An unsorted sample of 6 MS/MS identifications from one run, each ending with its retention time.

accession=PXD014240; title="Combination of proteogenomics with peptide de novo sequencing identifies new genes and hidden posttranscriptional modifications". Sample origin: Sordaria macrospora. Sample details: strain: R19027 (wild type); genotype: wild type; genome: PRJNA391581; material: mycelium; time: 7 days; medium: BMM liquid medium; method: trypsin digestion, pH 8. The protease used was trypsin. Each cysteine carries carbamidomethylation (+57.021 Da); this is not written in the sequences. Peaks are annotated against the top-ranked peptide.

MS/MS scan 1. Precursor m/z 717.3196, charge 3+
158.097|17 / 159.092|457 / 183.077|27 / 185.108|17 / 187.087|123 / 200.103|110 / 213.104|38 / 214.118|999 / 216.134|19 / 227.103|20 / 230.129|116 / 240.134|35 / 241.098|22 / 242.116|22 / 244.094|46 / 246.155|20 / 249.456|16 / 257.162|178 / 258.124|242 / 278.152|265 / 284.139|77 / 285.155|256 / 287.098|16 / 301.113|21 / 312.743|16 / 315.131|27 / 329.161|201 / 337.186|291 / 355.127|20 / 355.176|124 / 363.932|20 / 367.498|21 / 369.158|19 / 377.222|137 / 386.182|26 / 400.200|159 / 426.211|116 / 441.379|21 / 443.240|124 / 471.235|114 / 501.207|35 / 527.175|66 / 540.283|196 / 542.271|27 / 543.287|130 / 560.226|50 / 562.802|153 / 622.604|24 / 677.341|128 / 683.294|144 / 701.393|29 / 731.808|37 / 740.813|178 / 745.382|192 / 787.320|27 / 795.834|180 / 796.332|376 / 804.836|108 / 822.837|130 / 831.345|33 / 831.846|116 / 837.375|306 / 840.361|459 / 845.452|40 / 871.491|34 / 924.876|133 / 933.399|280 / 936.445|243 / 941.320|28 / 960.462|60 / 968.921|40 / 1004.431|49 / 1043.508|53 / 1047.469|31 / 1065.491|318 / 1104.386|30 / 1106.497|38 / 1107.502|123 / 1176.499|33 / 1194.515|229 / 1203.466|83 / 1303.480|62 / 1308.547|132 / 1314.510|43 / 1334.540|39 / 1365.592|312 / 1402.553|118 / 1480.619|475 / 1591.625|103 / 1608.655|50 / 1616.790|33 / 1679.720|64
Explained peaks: 278.152 [y2], 377.222 [y3], 540.283 [y4], 677.341 [y5], 837.375 [y6], 936.445 [y7], 1065.491 [y8], 1194.515 [y9], 1365.592 [y11], 683.294 [y11 2+], 1480.619 [y12], 740.813 [y12 2+], 1608.655 [y13], 804.836 [y13 2+], 1679.720 [y14], 840.361 [y14 2+], 933.399 [y15 2+], 968.921 [y16 2+], 1004.431 [y17 2+], 214.118 [b3], 285.155 [b4], 471.235 [b5], 542.271 [b6], 1047.469 [y8-H2O], 731.808 [y12-H2O 2+], 795.834 [y13-H2O 2+], 796.332 [y13-NH3 2+], 831.345 [y14-H2O 2+], 831.846 [y14-NH3 2+], 924.876 [y15-NH3 2+], 257.162 [a4], 443.240 [a5], 200.103 [internal-AQ], 230.129 [internal-AW-CO], 244.094 [internal-QD], 258.124 [internal-AW], 287.098 [internal-DGN], 301.113 [internal-QDG], 315.131 [internal-AQD], 329.161 [internal-AAW], 386.182 [internal-WAQ], 400.200 [internal-HYV], 501.207 [internal-WAQD], 560.226 [internal-VCHY], 159.092 [W immonium]
Peptide call: AAAAWAQDGNEEVCHYVMK, very strong, 99%
RT: 44.4 min

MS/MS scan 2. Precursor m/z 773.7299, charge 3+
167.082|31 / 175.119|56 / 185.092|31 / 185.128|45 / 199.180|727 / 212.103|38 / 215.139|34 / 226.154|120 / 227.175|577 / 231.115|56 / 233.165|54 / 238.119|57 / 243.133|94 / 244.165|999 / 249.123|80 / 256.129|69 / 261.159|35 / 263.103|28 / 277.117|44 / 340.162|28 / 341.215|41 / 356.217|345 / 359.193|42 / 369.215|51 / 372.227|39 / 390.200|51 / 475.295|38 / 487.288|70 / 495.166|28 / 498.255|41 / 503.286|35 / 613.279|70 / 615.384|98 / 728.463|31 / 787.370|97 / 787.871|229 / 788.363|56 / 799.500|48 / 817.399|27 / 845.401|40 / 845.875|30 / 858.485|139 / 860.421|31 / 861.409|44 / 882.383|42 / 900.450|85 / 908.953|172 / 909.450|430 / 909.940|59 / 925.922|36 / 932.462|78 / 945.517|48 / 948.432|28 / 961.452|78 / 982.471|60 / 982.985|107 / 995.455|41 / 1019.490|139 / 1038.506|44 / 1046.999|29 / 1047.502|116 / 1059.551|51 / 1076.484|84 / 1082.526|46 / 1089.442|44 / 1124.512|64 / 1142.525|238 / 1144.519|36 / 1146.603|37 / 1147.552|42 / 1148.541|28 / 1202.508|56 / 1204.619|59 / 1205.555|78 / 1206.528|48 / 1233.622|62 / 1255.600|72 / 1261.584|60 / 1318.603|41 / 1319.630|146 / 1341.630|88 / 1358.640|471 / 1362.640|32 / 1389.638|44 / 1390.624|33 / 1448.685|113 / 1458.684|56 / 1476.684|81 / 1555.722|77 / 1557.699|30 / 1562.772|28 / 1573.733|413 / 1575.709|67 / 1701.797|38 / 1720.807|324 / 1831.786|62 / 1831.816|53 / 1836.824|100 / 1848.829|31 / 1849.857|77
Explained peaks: 244.165 [y2], 359.193 [y3], 487.288 [y4], 615.384 [y5], 728.463 [y6], 799.500 [y7], 1204.619 [y10], 1319.630 [y11], 1448.685 [y12], 860.421 [y15 2+], 908.953 [y16 2+], 982.471 [y17 2+], 1046.999 [y18 2+], 227.175 [b2], 356.217 [b3], 503.286 [b4], 1389.638 [b12], 1038.506 [b18 2+], 226.154 [y2-H2O], 900.450 [y16-NH3 2+], 199.180 [a2], 167.082 [internal-PS-H2O], 185.092 [internal-PS], 185.128 [internal-AL], 215.139 [internal-LE-CO], 238.119 [internal-PSA-H2O], 243.133 [internal-LE], 249.123 [internal-EF-CO], 256.129 [internal-PSA], 277.117 [internal-EF], 369.215 [internal-PSAL], 372.227 [internal-KKD], 390.200 [internal-LEF], 498.255 [internal-PSALE], 613.279 [internal-PSALED]
Peptide call: LLEFPSALEDCNMAIKKDPK, very strong, 99%
RT: 55.5 min

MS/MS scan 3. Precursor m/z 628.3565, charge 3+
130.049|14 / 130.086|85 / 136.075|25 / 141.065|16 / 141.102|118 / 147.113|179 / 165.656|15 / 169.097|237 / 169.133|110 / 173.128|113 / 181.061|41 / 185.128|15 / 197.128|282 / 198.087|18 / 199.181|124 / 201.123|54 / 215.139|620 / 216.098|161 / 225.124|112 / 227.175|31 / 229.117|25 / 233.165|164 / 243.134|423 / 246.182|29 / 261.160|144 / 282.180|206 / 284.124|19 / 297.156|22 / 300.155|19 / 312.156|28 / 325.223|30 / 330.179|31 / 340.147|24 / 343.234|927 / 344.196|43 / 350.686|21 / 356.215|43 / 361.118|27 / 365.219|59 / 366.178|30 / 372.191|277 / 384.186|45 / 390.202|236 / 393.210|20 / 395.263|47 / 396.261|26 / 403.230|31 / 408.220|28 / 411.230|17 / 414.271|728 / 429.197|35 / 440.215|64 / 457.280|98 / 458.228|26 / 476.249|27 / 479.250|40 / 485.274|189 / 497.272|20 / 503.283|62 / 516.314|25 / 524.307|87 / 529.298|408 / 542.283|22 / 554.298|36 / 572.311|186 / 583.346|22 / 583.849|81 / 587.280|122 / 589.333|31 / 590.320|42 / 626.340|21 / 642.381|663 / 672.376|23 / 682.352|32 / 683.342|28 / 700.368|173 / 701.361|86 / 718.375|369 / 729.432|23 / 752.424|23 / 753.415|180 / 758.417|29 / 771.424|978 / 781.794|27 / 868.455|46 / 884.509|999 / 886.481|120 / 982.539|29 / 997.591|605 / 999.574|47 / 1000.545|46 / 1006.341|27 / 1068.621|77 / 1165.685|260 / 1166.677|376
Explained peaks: 147.113 [y1], 246.182 [y2], 343.234 [y3], 414.271 [y4], 529.298 [y5], 642.381 [y6], 771.424 [y7], 884.509 [y8], 997.591 [y9], 1068.621 [y10], 1165.685 [y11], 583.346 [y11 2+], 243.134 [b2], 390.202 [b3], 503.283 [b4], 590.320 [b5], 718.375 [b6], 130.086 [y1-NH3], 325.223 [y3-H2O], 396.261 [y4-H2O], 753.415 [y7-H2O], 225.124 [b2-H2O], 372.191 [b3-H2O], 485.274 [b4-H2O], 572.311 [b5-H2O], 700.368 [b6-H2O], 868.455 [b8-H2O], 215.139 [a2], 141.102 [internal-PA-CO], 169.097 [internal-PA], 169.133 [internal-PV-CO], 173.128 [internal-LS-CO], 185.128 [internal-AL], 197.128 [internal-PV], 198.087 [internal-SQ-H2O], 199.181 [internal-LL-CO], 201.123 [internal-LS], 216.098 [internal-SQ], 227.175 [internal-LL], 229.117 [internal-LD], 233.165 [internal-LF-CO], 261.160 [internal-LF], 282.180 [internal-PAL], 284.124 [internal-DAP], 297.156 [internal-QPA], 300.155 [internal-LDA], 384.186 [internal-SQPA], 395.263 [internal-PALL], 429.197 [internal-ELDA], 476.249 [internal-FLSQ], 524.307 [internal-PALLE]
Peptide call: ELFLSQPALLELDAPVK, very strong, 99%
RT: 91.8 min

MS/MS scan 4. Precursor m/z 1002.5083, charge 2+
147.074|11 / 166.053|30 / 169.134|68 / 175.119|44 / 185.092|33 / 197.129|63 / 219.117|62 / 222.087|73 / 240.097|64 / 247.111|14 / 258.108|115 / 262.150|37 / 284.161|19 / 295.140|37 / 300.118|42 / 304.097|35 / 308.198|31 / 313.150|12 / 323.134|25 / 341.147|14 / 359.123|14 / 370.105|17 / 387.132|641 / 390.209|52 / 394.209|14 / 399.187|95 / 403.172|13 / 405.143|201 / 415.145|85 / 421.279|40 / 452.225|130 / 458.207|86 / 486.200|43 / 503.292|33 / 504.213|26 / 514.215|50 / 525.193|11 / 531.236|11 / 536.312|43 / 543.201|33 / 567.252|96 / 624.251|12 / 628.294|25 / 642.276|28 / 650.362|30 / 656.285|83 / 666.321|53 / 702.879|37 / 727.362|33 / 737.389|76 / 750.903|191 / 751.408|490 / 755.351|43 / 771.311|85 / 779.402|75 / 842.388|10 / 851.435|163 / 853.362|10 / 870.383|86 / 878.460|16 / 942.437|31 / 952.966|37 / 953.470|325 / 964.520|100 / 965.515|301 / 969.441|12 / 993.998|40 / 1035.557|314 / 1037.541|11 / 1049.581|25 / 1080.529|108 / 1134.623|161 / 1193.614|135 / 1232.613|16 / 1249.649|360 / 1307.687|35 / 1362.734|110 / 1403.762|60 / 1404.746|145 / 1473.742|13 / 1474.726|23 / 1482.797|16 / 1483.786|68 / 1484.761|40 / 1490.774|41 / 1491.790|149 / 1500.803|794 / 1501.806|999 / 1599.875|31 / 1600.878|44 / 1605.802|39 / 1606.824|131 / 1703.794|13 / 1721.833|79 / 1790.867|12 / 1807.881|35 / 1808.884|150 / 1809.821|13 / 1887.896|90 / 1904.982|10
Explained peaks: 175.119 [y1], 452.225 [y3], 567.252 [y4], 666.321 [y5], 779.402 [y6], 1080.529 [y9], 1193.614 [y10], 1403.762 [y12], 1500.803 [y13], 750.903 [y13 2+], 1599.875 [y14], 258.108 [b2], 405.143 [b3], 504.213 [b4], 1482.797 [y13-H2O], 1483.786 [y13-NH3], 240.097 [b2-H2O], 341.147 [b3-CH4SO], 387.132 [b3-H2O], 486.200 [b4-H2O], 993.998 [parent-NH3 2+], 308.198 [internal-PPL], 421.279 [internal-PPLL], 536.312 [internal-PPLLD], 1501.806 [y13 isotope], 1600.878 [y14 isotope]
Peptide call: EQM(+15.99)VPPLLDSVLVDYNR, very strong, 99%
RT: 88.5 min

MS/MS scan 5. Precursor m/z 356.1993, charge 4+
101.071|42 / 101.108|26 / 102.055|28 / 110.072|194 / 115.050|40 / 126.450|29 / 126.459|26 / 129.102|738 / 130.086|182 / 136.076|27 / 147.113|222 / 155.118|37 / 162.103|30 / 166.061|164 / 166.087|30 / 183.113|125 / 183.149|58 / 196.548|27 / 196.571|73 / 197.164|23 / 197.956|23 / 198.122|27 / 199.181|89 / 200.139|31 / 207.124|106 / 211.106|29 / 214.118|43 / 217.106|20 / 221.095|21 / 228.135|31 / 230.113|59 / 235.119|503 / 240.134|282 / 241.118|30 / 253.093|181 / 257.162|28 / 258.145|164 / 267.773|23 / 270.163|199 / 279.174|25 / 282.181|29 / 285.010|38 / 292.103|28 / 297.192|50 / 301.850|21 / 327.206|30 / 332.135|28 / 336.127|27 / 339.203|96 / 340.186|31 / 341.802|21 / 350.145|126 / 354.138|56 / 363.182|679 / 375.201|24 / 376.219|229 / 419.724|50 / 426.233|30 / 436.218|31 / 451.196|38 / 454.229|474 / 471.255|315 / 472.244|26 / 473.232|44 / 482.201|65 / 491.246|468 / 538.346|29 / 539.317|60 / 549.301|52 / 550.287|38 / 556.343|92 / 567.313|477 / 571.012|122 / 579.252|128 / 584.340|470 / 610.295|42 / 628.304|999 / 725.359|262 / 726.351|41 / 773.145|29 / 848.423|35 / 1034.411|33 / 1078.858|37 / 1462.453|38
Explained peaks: 147.113 [y1], 376.219 [y3], 491.246 [y4], 628.304 [y5], 725.359 [y6], 363.182 [y6 2+], 419.724 [y7 2+], 258.145 [b2], 471.255 [b4], 584.340 [b5], 129.102 [y1-H2O], 130.086 [y1-NH3], 257.162 [y2-H2O], 473.232 [y4-H2O], 610.295 [y5-H2O], 240.134 [b2-H2O], 241.118 [b2-NH3], 339.203 [b3-H2O], 340.186 [b3-NH3], 454.229 [b4-NH3], 567.313 [b5-NH3], 101.108 [a1], 556.343 [a5], 200.139 [internal-NI-CO], 207.124 [internal-PH-CO], 214.118 [internal-VN], 228.135 [internal-NI], 230.113 [internal-TQ], 235.119 [internal-PH], 253.093 [internal-HD], 350.145 [internal-PHD], 354.138 [internal-HDT], 451.196 [internal-PHDT], 482.201 [internal-HDTQ], 579.252 [internal-PHDTQ], 101.071 [Q immonium], 102.055 [E immonium], 110.072 [H immonium]
Peptide call: KEVNILPHDTQK, very strong, 99%
RT: 11.4 min

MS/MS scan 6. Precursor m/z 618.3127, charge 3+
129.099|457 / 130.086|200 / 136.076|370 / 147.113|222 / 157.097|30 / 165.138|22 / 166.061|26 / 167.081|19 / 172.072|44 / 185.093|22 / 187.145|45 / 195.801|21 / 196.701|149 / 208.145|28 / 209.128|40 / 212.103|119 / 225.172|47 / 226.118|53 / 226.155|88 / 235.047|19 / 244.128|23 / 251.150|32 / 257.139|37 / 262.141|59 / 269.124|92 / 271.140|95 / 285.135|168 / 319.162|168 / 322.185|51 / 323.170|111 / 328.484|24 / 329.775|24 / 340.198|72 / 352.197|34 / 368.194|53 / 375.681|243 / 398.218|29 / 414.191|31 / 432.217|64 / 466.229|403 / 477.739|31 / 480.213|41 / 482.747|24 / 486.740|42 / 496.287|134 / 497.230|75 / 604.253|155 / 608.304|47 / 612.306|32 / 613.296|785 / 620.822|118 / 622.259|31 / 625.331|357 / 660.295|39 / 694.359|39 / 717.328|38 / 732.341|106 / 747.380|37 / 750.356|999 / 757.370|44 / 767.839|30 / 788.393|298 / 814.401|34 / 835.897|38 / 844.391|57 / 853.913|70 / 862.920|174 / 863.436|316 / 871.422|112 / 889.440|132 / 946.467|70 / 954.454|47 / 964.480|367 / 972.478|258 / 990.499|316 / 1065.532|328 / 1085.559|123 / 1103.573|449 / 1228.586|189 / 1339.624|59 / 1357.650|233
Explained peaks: 147.113 [y1], 262.141 [y2], 319.162 [y3], 466.229 [y4], 613.296 [y5], 750.356 [y6], 375.681 [y6 2+], 863.436 [y7], 964.480 [y8], 482.747 [y8 2+], 1065.532 [y9], 1228.586 [y10], 1357.650 [y11], 757.370 [y13 2+], 814.401 [y14 2+], 862.920 [y15 2+], 226.155 [b2], 340.198 [b3], 496.287 [b5], 625.331 [b6], 788.393 [b7], 889.440 [b8], 990.499 [b9], 1103.573 [b10], 620.822 [b11 2+], 694.359 [b12 2+], 853.913 [b15 2+], 130.086 [y1-NH3], 244.128 [y2-H2O], 732.341 [y6-H2O], 946.467 [y8-H2O], 1339.624 [y11-H2O], 208.145 [b2-H2O], 209.128 [b2-NH3], 322.185 [b3-H2O], 323.170 [b3-NH3], 608.304 [b6-NH3], 871.422 [b8-H2O], 972.478 [b9-H2O], 486.740 [b9-H2O 2+], 1085.559 [b10-H2O], 612.306 [parent-H2O 3+], 157.097 [internal-GV], 172.072 [internal-NG], 212.103 [internal-PN], 251.150 [internal-IH], 257.139 [internal-HF-CO], 269.124 [internal-PNG], 271.140 [internal-NGV], 285.135 [internal-HF], 352.197 [internal-TIH], 368.194 [internal-PNGV], 398.218 [internal-IHF], 660.295 [internal-PNGVEY], 136.076 [Y immonium]
Peptide call: KPNGVEYTTIHFFGDK, very strong, 99%
RT: 43.2 min